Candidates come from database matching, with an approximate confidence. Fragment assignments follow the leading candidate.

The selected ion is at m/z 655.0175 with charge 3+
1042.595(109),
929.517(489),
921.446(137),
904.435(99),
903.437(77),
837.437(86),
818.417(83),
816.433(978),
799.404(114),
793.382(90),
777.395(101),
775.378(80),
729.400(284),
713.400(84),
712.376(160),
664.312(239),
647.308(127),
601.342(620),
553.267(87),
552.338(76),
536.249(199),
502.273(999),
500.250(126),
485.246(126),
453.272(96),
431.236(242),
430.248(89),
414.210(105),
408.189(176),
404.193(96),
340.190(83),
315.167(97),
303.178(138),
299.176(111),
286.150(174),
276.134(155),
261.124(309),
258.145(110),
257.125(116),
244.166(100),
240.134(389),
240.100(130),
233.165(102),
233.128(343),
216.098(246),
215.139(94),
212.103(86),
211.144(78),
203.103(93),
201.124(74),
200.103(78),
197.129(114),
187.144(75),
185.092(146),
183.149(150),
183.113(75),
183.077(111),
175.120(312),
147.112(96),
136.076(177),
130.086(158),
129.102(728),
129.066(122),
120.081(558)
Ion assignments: imm F = 120.081, imm Y = 136.076, y1 = 175.120, int LS-18 = 183.113, int AQ = 200.103, int LS = 201.124, int SQ = 216.098, int PY-28 = 233.128, b2-18 = 240.134, int QQ = 257.125, b2 = 258.145, int PY = 261.124, int FQ = 276.134, y2-17 = 286.150, y2 = 303.178, int SQV = 315.167, int FQQ = 404.193, int PYF = 408.189, y3-17 = 414.210, y3 = 431.236, y4-17 = 485.246, b4-18 = 500.250, y4 = 502.273, int PYFQ = 536.249, y5 = 601.342, int PYFQQ = 664.312, y6-17 = 712.376, y6 = 729.400, b6-18 = 775.378, int PYFQQI = 777.395, b6 = 793.382, y7-17 = 799.404, y7 = 816.433, b7-18 = 903.437, b7 = 921.446, y8 = 929.517, y9 = 1042.595
ID: EKPYFQQILSQVAQQR
Match probability: 0.99
Runners-up: -
PTMs: none
Molecular formula: C88H139N25O26
Theoretical neutral mass: 1962.0323 Da
Explained intensity: 72%
Protein match: Uracil-DNA glycosylase (ung, B4F058)
Location: 16-31

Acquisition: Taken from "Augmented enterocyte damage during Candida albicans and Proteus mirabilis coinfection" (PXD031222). The study covers Candida albicans and Proteus mirabilis HI4320. Recorded for this sample: strain: HI4320; medium: KBM cell culture medium; treatment: none (unconditioned medium); time: 5 h. The digest was prepared with trypsin. Spectrometer: Q Exactive HF.